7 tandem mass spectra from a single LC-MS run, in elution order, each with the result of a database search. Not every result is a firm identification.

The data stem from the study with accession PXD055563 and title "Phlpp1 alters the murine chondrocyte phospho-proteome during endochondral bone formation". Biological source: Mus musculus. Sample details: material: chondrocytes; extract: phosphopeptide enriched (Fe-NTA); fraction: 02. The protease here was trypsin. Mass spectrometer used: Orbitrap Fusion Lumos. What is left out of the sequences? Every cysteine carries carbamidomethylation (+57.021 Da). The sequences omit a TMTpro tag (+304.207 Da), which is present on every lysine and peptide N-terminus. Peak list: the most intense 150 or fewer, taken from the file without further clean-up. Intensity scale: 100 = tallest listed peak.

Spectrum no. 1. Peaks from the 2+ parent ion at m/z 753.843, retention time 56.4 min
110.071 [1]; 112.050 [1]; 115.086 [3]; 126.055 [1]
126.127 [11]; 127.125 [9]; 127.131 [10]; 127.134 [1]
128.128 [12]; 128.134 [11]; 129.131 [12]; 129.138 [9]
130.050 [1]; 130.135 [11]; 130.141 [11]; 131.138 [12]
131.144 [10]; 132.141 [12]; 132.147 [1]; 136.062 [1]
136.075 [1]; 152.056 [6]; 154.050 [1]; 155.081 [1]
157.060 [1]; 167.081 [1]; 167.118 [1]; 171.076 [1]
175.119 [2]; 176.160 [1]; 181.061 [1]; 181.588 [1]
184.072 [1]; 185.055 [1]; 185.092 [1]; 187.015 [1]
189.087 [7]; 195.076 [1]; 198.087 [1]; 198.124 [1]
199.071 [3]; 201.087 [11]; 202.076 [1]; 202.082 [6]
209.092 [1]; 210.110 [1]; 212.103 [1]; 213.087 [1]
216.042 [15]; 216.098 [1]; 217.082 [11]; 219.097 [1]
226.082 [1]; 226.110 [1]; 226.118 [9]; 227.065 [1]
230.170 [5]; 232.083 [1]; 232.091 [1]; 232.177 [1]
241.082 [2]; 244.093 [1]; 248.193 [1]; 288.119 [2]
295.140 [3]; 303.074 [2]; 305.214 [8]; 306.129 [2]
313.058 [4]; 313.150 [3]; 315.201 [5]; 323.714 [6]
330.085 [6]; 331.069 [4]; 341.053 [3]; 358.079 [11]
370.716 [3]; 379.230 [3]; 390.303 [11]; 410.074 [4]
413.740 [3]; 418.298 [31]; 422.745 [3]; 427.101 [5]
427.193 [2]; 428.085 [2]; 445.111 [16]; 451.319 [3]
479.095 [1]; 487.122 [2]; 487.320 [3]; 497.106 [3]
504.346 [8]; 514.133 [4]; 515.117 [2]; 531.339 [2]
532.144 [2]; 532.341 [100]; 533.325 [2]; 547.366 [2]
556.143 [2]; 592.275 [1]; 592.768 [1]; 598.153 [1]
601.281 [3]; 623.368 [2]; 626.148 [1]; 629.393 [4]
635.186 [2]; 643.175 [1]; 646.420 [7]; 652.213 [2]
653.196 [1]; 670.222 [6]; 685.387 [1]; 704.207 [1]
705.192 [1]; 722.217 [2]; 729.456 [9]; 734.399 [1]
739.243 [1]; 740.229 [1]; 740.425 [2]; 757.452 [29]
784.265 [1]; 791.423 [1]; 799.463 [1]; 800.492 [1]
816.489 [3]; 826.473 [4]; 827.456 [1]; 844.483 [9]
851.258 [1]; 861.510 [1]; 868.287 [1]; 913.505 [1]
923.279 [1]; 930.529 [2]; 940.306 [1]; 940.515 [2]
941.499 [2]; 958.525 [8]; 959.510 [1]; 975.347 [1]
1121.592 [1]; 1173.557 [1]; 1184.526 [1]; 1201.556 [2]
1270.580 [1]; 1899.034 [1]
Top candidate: LNPQSNY(+79.97)SEA
Match confidence: secure
Modified residues: phosphorylation on Y7
Backbone bonds with an ion: 8 of 9
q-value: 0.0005
Organism: Mus musculus
Peak annotations: reporter ion (126.127), reporter ion (127.125), reporter ion (127.131), reporter ion (127.134), reporter ion (128.128), reporter ion (128.134), reporter ion (129.131), reporter ion (129.138), reporter ion (130.135), reporter ion (130.141), reporter ion (131.138), reporter ion (131.144), reporter ion (132.141), reporter ion (132.147), immonium Y (136.075), internal-SN-H2O (184.072), internal-SE-CO (189.087), internal-QS-H2O (198.087), internal-PQ-CO (198.124), internal-SE-H2O (199.071), y2-H2O (201.087), internal-SN (202.082), internal-NP (212.103), immonium Y(ph) (216.042), internal-QS (216.098), internal-SE (217.082), y2 (219.097), internal-PQ (226.118), y3-H2O (288.119), internal-PQS-H2O (295.140), internal-Y(+79.97)S-CO (303.074), tag ion (305.214), y3 (306.129), internal-Y(+79.97)S-H2O (313.058), internal-PQS (313.150), internal-NY(+79.97)-CO (330.085), internal-Y(+79.97)S (331.069), internal-NY(+79.97) (358.079), a1 (390.303), b1 (418.298), internal-SNY(+79.97)-H2O (427.101), internal-NPQS (427.193), internal-SNY(+79.97) (445.111), a2 (504.346), internal-SNY(+79.97)S (532.144), b2 (532.341), b3 (629.393), internal-PQSNY(+79.97) (670.222), a4 (729.456), b4-NH3 (740.425), b4 (757.452), a5 (816.489), b5-H2O (826.473), b5-NH3 (827.456), b5 (844.483), a6 (930.529), b6-H2O (940.515), b6-NH3 (941.499), b6 (958.525), y8 (975.347), a7 (1173.557), b7-NH3 (1184.526), b7 (1201.556), b8-H2O (1270.580)

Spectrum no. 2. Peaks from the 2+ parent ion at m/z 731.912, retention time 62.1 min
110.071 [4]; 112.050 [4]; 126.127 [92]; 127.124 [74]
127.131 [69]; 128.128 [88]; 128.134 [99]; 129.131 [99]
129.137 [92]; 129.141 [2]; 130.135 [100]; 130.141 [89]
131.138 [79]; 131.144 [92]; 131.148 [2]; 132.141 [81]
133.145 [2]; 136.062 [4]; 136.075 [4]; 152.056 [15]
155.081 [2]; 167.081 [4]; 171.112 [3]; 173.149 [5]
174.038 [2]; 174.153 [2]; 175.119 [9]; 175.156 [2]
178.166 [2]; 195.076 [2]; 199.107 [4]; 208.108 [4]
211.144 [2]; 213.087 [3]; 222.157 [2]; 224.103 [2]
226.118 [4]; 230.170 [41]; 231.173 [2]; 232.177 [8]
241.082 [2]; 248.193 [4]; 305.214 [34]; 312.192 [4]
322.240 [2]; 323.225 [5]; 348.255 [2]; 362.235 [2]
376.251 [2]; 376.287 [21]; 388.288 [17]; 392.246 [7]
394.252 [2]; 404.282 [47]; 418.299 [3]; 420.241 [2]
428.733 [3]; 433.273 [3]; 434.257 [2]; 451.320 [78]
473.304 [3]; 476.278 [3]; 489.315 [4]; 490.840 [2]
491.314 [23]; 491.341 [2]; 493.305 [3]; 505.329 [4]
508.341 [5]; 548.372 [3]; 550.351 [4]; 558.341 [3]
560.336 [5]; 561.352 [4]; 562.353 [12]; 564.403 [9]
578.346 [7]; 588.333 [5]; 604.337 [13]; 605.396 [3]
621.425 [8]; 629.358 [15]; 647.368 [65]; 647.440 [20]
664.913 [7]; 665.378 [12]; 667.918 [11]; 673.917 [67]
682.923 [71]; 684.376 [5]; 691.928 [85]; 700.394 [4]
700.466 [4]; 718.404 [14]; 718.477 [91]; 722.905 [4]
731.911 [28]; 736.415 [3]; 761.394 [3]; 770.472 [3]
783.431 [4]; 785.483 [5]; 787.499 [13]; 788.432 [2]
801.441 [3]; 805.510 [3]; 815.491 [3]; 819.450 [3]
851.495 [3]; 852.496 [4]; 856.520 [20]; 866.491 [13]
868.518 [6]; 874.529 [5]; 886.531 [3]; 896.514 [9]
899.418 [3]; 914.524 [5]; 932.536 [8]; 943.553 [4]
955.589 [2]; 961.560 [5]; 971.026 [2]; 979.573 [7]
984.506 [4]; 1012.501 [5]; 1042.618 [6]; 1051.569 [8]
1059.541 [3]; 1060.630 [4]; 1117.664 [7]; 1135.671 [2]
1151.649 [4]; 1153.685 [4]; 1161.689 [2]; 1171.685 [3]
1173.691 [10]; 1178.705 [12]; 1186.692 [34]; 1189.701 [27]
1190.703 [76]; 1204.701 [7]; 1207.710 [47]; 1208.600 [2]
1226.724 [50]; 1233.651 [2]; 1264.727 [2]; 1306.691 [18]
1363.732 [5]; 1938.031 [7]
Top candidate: VSSS(+79.97)PGIK
Match confidence: probable
Modified residues: phosphorylation on S4
Backbone bonds with an ion: 7 of 7
Organism: Mus musculus
Peak annotations: reporter ion (126.127), reporter ion (127.124), reporter ion (127.131), reporter ion (128.128), reporter ion (128.134), reporter ion (129.131), reporter ion (129.137), reporter ion (129.141), reporter ion (130.135), reporter ion (130.141), reporter ion (131.138), reporter ion (131.144), reporter ion (131.148), reporter ion (132.141), reporter ion (133.145), tag ion (305.214), a1 (376.287), y5-H3PO4++ (394.252), b1 (404.282), y1 (451.320), b2-H2O (473.304), b2 (491.314), a3 (550.351), b3-H2O (560.336), y2 (564.403), b3 (578.346), y3 (621.425), b4-H3PO4 (647.368), parent-H3PO4++ (682.923), y4-H2O (700.466), y4 (718.477), parent-H2O++ (722.905), parent++ (731.911), y5-H3PO4 (787.499), b6-H3PO4 (801.441), y6-H3PO4 (874.529), b6 (899.418), b7-H3PO4 (914.524), y7-H3PO4 (961.560), a7 (984.506), b7 (1012.501), y7 (1059.541)

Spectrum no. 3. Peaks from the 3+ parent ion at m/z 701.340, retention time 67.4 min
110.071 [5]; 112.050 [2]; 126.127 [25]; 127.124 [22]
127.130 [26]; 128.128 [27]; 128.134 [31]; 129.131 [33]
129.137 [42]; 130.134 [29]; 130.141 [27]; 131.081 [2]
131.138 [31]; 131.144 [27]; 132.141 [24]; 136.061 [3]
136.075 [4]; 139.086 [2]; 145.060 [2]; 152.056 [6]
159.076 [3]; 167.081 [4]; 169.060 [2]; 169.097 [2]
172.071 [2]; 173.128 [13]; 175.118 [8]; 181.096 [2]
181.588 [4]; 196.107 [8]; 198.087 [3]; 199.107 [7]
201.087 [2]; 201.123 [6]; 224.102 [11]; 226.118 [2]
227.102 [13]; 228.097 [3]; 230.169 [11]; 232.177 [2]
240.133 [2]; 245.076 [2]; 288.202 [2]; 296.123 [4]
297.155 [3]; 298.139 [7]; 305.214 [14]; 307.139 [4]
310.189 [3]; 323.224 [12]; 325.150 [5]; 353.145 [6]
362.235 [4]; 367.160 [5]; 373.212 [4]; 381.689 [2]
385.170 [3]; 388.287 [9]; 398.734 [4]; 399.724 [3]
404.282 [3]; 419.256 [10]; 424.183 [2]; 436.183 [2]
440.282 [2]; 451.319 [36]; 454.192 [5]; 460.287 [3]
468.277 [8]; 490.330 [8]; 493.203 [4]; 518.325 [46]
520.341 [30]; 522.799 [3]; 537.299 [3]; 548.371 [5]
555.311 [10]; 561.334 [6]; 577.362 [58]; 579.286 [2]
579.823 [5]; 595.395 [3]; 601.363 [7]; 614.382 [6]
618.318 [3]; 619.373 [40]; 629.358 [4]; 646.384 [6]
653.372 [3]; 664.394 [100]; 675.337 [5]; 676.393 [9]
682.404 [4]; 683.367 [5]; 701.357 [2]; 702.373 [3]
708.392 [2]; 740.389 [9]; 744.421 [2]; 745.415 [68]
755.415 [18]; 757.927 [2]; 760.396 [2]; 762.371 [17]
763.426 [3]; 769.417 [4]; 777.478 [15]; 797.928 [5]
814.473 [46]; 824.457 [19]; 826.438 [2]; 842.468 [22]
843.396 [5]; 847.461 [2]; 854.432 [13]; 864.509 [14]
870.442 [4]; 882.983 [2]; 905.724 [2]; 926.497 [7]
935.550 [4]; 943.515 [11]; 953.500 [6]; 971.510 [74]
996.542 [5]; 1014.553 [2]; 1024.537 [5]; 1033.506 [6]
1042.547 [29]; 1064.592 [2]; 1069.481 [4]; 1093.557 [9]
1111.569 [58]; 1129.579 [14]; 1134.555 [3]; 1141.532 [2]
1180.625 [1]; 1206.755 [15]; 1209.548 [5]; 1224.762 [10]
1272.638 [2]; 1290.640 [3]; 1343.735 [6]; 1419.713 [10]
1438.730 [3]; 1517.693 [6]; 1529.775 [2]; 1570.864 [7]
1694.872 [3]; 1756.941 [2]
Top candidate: GGVTGS(+79.97)PEASISGS(+79.97)K
Match confidence: secure
Modified residues: phosphorylation on S6 and phosphorylation on S14
Backbone bonds with an ion: 11 of 14
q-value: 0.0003
Organism: Mus musculus
Peak annotations: reporter ion (126.127), reporter ion (127.124), reporter ion (127.130), reporter ion (128.128), reporter ion (128.134), reporter ion (129.131), reporter ion (129.137), reporter ion (130.134), reporter ion (130.141), internal-TG-CO (131.081), reporter ion (131.138), reporter ion (131.144), reporter ion (132.141), internal-SG (145.060), internal-TG (159.076), internal-VT-CO (173.128), internal-PE-CO (199.107), internal-EA (201.087), internal-VT (201.123), internal-PE (227.102), internal-PEA (298.139), tag ion (305.214), b1 (362.235), y4++ (381.689), internal-PEAS (385.170), b2 (419.256), y1 (451.319), y7-H3PO4++ (468.277), a3 (490.330), b3 (518.325), y2-H3PO4 (520.341), y3-H3PO4 (577.362), b4-H2O (601.363), y2 (618.318), b4 (619.373), y4-H3PO4 (664.394), y3 (675.337), b5 (676.393), b6-H3PO4 (745.415), y4 (762.371), y5-H3PO4 (777.478), b7-H3PO4 (842.468), b6 (843.396), y6-H3PO4 (864.509), y7-H3PO4 (935.550), b8-H3PO4 (971.510), b9-H3PO4 (1042.547), y8-H3PO4 (1064.592), b8 (1069.481), b10-H3PO4 (1129.579), b10-H2O (1209.548)

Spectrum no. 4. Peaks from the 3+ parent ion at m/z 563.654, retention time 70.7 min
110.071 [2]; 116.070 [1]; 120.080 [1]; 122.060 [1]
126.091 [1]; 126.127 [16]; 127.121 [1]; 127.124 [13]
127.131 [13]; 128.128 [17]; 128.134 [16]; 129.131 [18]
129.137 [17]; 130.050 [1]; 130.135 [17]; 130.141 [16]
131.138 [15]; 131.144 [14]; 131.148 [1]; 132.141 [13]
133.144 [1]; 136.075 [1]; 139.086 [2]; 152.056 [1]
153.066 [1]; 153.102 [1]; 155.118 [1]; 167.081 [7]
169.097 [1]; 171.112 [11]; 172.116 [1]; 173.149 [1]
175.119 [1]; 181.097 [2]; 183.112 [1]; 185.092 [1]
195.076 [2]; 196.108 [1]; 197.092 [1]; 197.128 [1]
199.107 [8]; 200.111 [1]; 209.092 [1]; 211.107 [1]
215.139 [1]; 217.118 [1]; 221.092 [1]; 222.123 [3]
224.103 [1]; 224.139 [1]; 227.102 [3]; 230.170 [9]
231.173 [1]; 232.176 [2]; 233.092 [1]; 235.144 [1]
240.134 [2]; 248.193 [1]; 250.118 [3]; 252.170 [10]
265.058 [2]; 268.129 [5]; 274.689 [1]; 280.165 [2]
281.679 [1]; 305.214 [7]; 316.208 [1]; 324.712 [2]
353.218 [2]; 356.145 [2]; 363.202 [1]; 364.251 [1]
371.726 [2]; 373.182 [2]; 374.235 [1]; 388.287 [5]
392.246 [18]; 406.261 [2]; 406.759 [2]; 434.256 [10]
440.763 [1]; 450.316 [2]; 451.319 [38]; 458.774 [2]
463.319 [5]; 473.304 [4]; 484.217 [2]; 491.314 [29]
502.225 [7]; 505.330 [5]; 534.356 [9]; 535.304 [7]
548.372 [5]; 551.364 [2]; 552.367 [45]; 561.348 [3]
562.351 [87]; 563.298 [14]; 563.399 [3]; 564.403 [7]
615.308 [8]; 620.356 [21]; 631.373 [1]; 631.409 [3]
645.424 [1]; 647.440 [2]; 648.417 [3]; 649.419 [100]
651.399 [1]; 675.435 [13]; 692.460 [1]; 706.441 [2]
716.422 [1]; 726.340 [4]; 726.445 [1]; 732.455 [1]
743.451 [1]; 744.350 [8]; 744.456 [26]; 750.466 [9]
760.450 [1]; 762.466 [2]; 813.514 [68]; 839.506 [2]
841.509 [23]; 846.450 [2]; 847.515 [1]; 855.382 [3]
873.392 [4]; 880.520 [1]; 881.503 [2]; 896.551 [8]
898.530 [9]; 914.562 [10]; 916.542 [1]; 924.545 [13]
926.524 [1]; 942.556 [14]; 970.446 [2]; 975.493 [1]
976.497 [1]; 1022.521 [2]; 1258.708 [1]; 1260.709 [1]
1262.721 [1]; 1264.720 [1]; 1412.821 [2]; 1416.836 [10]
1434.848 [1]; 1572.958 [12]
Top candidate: SVALS(+79.97)PTPTK
Match confidence: secure
Modified residues: phosphorylation on S5
Backbone bonds with an ion: 8 of 9
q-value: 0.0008
Organism: Mus musculus
Peak annotations: reporter ion (126.127), reporter ion (127.121), reporter ion (127.124), reporter ion (127.131), reporter ion (128.128), reporter ion (128.134), reporter ion (129.131), reporter ion (129.137), reporter ion (130.135), reporter ion (130.141), reporter ion (131.138), reporter ion (131.144), reporter ion (131.148), reporter ion (132.141), reporter ion (133.144), internal-VA (171.112), internal-VA M+1 (172.116), internal-PT-H2O (181.097), internal-PT (199.107), internal-PT M+1 (200.111), internal-S(+79.97)P (265.058), tag ion (305.214), y3-H2O++ (316.208), a1 (364.251), b1 (392.246), y1 (451.319), y6-H3PO4++ (458.774), a2 (463.319), b2-H2O (473.304), b2 (491.314), a3 (534.356), y2 (552.367), y3-H2O (631.409), a4 (647.440), y3 (649.419), b4 (675.435), y4-H2O (732.455), b5-H3PO4 (744.456), y4 (750.466), b6-H3PO4 (841.509), y5 (847.515), y6-H3PO4 (916.542), b7-H3PO4 (942.556), b7-H2O (1022.521)

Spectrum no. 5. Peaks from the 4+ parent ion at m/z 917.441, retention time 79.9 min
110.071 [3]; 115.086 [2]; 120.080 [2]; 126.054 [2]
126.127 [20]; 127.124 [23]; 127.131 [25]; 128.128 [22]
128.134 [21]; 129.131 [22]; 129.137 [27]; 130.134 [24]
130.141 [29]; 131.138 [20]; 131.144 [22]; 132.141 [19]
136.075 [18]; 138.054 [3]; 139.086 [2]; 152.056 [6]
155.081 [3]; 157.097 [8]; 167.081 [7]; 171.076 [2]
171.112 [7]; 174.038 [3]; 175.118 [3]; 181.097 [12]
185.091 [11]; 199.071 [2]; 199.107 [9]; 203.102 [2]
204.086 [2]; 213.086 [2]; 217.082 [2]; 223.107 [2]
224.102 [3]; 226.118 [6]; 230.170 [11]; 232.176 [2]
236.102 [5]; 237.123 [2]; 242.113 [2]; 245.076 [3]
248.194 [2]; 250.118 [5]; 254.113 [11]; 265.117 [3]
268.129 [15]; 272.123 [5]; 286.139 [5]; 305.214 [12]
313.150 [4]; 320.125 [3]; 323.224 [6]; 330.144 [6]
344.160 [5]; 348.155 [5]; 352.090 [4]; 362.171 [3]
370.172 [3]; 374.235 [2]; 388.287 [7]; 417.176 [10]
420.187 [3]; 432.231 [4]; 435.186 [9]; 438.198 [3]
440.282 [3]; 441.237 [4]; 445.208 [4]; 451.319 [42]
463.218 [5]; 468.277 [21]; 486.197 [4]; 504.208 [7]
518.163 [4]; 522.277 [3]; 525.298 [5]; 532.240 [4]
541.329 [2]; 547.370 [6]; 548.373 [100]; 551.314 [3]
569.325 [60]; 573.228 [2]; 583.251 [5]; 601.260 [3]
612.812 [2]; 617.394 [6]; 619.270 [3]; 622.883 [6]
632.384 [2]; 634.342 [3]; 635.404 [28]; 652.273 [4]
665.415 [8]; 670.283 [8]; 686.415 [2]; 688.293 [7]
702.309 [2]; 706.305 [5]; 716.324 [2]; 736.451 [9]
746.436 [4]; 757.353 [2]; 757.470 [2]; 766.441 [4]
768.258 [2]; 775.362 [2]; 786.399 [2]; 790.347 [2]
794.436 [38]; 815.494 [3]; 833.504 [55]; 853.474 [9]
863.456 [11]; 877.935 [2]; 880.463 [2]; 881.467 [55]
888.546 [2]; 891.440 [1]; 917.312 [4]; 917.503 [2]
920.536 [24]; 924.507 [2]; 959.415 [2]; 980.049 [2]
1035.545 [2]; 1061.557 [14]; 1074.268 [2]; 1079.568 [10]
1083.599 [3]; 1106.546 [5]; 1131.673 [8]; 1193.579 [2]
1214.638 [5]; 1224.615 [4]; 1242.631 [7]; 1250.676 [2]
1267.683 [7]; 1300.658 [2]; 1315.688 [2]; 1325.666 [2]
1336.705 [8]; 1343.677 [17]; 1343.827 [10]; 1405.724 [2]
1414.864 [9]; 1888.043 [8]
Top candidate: YTPQSPTYTPSSPSYSPSS(+79.97)PSYSPTSPK
Match confidence: uncertain
Other contenders: YTPQSPTYTPSS(+79.97)PSYSPSSPSYSPTSPK - outside chance; YTPQSPTYTPSSPSYS(+79.97)PSSPSYSPTSPK - outside chance; YTPQSPTYTPS(+79.97)SPSYSPSSPSYSPTSPK - outside chance
Organism: Mus musculus
Peak annotations for the leading candidate: reporter ion (126.127), reporter ion (127.124), reporter ion (127.131), reporter ion (128.128), reporter ion (128.134), reporter ion (129.131), reporter ion (129.137), reporter ion (130.134), reporter ion (130.141), reporter ion (131.138), reporter ion (131.144), reporter ion (132.141), immonium Y (136.075), internal-SP-CO (157.097), internal-SP-H2O (167.081), internal-TP-CO (171.112), internal-TP-H2O (181.097), internal-SP (185.091), internal-TP (199.107), internal-PQ (226.118), internal-TY-CO (237.123), internal-PSS-H2O (254.113), internal-TY (265.117), internal-SPT-H2O (268.129), internal-PSS (272.123), internal-SPT (286.139), tag ion (305.214), internal-PQS (313.150), internal-PSY-H2O (330.144), internal-PTY-H2O (344.160), internal-PSY (348.155), internal-PSS(+79.97) (352.090), internal-PTY (362.171), internal-SPSY (435.186), a1 (440.282), y1 (451.319), internal-PTYT (463.218), b1 (468.277), internal-PSYSP (532.240), a2 (541.329), y2 (548.373), b2-H2O (551.314), b2 (569.325), y3-H2O (617.394), internal-PSSPSY (619.270), y9++ (634.342), y3 (635.404), y4 (736.451), a4 (766.441), y26++++ (775.362), b4 (794.436), y5-H2O (815.494), y5 (833.504), a5 (853.474), b5-H2O (863.456), b5 (881.467), y6 (920.536), b7-H2O (1061.557), b7 (1079.568), y7 (1083.599), a8 (1214.638), b8-H2O (1224.615), b8 (1242.631), y9 (1267.683), a9 (1315.688), b9-H2O (1325.666), y10-H3PO4 (1336.705), b9 (1343.677)

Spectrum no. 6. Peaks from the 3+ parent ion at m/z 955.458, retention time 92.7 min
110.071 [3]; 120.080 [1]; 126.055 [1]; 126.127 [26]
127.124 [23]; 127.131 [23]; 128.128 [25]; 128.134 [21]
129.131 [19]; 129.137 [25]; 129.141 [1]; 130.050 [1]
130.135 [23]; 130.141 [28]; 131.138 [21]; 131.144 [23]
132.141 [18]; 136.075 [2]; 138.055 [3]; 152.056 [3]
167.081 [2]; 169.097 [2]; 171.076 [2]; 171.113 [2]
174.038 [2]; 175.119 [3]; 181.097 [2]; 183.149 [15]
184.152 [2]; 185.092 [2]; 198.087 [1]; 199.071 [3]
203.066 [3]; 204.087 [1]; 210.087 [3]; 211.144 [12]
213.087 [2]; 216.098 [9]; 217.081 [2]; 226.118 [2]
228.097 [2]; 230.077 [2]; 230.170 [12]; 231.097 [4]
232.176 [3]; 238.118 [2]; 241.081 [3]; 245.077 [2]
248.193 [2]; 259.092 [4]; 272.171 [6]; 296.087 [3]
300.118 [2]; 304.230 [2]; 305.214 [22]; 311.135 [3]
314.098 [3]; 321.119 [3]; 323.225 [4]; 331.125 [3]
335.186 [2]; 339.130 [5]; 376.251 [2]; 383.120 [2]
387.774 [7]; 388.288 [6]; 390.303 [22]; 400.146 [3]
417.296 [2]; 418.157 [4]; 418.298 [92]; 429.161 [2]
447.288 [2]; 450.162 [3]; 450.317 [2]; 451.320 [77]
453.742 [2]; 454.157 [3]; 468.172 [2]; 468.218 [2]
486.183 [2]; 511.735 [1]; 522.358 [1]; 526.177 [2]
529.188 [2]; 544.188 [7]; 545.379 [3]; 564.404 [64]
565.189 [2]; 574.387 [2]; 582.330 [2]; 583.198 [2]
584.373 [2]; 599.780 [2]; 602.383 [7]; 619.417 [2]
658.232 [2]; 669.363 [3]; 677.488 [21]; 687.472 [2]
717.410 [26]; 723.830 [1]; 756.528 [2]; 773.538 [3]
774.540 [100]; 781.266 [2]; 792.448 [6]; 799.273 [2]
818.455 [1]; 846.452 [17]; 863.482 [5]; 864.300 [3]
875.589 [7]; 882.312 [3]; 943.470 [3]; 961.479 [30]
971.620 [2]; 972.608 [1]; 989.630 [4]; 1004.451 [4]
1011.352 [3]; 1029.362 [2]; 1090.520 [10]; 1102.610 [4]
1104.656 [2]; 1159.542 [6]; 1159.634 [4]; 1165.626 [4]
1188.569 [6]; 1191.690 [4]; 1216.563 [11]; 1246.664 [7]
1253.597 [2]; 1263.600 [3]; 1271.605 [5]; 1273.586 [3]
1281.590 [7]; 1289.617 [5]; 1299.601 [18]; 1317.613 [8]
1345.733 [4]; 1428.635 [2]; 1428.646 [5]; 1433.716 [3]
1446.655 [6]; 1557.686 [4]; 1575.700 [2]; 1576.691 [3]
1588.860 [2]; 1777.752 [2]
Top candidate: LPSDEDES(+79.97)GTEESDNTPLLK
Match confidence: probable
Other contenders: LPSDEDESGT(+79.97)EESDNTPLLK - outside chance
Modified residues: phosphorylation on S8
Backbone bonds with an ion: 14 of 19
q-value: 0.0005
Peak annotations for the leading candidate: reporter ion (126.127), reporter ion (127.124), reporter ion (127.131), reporter ion (128.128), reporter ion (128.134), reporter ion (129.131), reporter ion (129.137), reporter ion (129.141), reporter ion (130.135), reporter ion (130.141), reporter ion (131.138), reporter ion (131.144), reporter ion (132.141), internal-PS-H2O (167.081), internal-PL-CO (183.149), internal-PL-CO M+1 (184.152), internal-PS (185.092), internal-NT-H2O (198.087), internal-ES-H2O (199.071), internal-SD (203.066), internal-PL (211.144), internal-TE-H2O (213.087), internal-NT (216.098), internal-ES (217.081), internal-DN (230.077), internal-TE (231.097), internal-EE-H2O (241.081), internal-DE (245.077), internal-EE (259.092), internal-PSD (300.118), tag ion (305.214), internal-DNT (331.125), y4++ (387.774), a1 (390.303), internal-SDNT (418.157), b1 (418.298), internal-PSDE (429.161), y1 (451.320), internal-PSDED (544.188), y2 (564.404), a3 (574.387), b3-H2O (584.373), b3 (602.383), y3 (677.488), b4 (717.410), y4-H2O (756.528), y4 (774.540), a5 (818.455), b5 (846.452), y5 (875.589), b6-H2O (943.470), b6 (961.479), y6-H2O (971.620), y6-NH3 (972.608), y6 (989.630), b7 (1090.520), y7 (1104.656), b8-H3PO4 (1159.542), y8 (1191.690), b9-H3PO4 (1216.563), b10-H3PO4 (1317.613), b11-H3PO4 (1446.655), b12-H3PO4 (1575.700), b12-H3PO4 M+1 (1576.691), b14-H3PO4 (1777.752)

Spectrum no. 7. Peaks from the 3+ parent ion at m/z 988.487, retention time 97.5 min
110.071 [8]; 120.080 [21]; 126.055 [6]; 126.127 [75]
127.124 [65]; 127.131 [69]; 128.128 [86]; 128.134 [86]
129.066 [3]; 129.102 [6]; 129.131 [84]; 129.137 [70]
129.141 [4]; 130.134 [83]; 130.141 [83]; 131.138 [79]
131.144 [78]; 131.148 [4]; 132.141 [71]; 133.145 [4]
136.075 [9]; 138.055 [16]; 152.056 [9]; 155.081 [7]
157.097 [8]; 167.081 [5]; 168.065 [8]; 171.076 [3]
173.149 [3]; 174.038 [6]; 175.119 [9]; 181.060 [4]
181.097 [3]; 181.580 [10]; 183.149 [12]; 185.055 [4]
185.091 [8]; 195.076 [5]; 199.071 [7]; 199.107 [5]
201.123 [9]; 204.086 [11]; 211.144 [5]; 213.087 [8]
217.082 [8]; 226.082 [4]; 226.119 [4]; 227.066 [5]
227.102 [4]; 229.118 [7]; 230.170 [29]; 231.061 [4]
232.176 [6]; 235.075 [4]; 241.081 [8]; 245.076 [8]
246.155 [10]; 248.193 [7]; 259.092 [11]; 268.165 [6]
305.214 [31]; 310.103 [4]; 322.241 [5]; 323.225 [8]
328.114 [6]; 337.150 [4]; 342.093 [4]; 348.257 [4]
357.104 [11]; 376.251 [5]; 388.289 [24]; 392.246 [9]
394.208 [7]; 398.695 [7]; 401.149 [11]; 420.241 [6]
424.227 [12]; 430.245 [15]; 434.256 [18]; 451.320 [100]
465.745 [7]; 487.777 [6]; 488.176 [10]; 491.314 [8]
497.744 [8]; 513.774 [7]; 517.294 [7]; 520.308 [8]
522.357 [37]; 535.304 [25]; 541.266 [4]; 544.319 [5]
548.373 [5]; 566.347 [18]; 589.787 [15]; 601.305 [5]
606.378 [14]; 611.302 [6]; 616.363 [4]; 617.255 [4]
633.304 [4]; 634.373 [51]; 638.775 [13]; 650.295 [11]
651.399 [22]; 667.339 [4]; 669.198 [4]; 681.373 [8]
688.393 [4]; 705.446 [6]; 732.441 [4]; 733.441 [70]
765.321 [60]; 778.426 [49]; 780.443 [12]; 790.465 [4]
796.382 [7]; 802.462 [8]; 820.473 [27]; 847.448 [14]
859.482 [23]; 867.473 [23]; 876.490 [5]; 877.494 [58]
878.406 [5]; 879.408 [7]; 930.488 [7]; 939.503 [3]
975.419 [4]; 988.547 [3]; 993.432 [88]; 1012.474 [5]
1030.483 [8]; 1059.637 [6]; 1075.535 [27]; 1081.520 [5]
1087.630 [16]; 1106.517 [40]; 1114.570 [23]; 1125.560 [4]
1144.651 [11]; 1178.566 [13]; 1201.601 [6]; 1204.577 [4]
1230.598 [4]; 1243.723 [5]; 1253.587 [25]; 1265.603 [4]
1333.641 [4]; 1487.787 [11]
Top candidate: ETVVSGPLGVEDISPSM(+15.99)S(+79.97)PDDK
Match confidence: secure
Modified residues: oxidation on M17 and phosphorylation on S18
Backbone bonds with an ion: 15 of 21
Peak annotations: reporter ion (126.127), reporter ion (127.124), reporter ion (127.131), reporter ion (128.128), reporter ion (128.134), reporter ion (129.131), reporter ion (129.137), reporter ion (129.141), reporter ion (130.134), reporter ion (130.141), reporter ion (131.138), reporter ion (131.144), reporter ion (131.148), reporter ion (132.141), reporter ion (133.145), internal-GPL (268.165), tag ion (305.214), internal-PDD (328.114), y5-H3PO4++ (424.227), b1 (434.256), y1 (451.320), y6-H3PO4++ (497.744), b2-H2O (517.294), b2 (535.304), y7-H3PO4++ (541.266), y2 (566.347), y8-H3PO4++ (589.787), a3 (606.378), internal-PLGVED (611.302), b3-H2O (616.363), y9-H3PO4++ (633.304), b3 (634.373), y8++ (638.775), y3 (681.373), a4 (705.446), b4 (733.441), y4 (778.426), b5-H2O (802.462), b5 (820.473), y5-H3PO4 (847.448), b6-H2O (859.482), b6 (877.494), a8 (1059.637), y7-H3PO4 (1081.520), b8 (1087.630), b9 (1144.651), y8-H3PO4 (1178.566), b10 (1243.723), y21++ (1265.603), b12 (1487.787)